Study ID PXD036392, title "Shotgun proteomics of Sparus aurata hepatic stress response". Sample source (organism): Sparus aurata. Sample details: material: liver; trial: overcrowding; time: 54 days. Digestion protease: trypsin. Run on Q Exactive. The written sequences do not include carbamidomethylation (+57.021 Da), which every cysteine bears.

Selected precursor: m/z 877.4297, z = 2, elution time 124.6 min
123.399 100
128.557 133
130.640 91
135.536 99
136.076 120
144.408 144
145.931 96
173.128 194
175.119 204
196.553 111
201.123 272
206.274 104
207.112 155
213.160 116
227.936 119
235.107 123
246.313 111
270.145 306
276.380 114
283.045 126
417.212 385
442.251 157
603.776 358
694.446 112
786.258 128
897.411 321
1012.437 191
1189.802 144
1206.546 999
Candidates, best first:
  SISFIPPDGEYELMR (90%)
PTMs: none
Monoisotopic mass: 1752.8393 Da
Mass error: +3.2 ppm
Bonds covered: 5 of 14
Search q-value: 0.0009
Protein: Adaptor related protein complex 2 subunit mu 1a (AP2M1, A0A671Z3T4)
Location: 261-275
Taxon: Sparus aurata
Stretches of unproven order: S1-I2, S3-I5, G9-M14
Fragment ions:
175.119 y1
897.411 y7
1012.437 y8
603.776 y10++
201.123 b2
270.145 b3-H2O
417.212 b4-H2O
173.128 a2
207.112 int SF-CO
235.107 int SF
136.076 imm Y